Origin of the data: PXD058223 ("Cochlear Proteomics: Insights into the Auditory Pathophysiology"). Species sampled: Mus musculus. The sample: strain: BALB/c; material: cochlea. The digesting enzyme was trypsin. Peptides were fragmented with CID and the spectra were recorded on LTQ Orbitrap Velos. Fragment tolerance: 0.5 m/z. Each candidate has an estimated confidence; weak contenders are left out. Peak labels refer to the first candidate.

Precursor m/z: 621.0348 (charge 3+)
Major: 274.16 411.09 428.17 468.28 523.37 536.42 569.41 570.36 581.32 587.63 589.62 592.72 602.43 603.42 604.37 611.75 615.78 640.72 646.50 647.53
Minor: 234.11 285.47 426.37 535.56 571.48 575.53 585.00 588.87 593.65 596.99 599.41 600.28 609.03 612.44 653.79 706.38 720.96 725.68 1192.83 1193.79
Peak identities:
mz,ion
285.47,y(5) 2+
468.28,b(5)
523.37,b(11)-H2O 2+
569.41,y(5)
570.36,y(5) iso1
581.32,b(6)
596.99,b(12) 2+
640.72,y(12) 2+
646.50,b(13) 2+
1192.83,b(12)
1193.79,b(12) iso1
Top candidate: LSPAVLLQGLAEVPIPSR at M+1 [outside chance]